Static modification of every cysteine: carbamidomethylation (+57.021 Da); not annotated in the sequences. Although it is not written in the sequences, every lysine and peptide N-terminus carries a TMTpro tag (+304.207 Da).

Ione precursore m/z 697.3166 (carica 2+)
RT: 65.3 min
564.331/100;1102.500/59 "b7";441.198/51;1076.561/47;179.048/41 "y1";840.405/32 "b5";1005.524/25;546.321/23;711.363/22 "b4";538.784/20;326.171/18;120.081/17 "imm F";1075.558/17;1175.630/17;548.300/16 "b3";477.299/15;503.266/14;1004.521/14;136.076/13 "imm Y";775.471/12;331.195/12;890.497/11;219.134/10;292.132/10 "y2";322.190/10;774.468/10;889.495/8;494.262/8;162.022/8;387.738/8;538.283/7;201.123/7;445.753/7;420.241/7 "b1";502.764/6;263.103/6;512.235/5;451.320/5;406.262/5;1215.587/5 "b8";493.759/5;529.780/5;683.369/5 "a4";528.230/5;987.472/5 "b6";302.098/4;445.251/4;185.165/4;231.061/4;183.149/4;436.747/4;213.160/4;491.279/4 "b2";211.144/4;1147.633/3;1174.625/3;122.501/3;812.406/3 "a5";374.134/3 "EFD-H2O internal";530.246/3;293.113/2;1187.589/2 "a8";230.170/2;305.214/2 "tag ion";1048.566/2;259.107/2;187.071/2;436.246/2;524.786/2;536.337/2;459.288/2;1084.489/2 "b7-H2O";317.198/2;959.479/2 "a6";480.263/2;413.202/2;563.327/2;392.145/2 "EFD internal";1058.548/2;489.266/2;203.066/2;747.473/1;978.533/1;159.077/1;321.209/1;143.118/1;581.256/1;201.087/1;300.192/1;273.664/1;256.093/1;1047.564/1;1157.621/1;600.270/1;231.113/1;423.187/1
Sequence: DAGYEFDIC
Conf.: 0.99
Modifications: only the fixed ones
Chemical formula: C55[13C]7H89N11[15N]2O21S
Error: -0.4 ppm
Taxon: Mus musculus
Measured neutral mass: 1392.619 Da
Cleavage: one end was not made by the enzyme

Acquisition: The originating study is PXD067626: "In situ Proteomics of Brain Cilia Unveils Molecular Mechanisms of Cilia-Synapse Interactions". The biological source of the sample is Mus musculus. Experimental condition: extract: streptavidin-enriched biotinylated proteins; fraction: fraction 1. The protease used was trypsin. Fragmentation was carried out by HCD.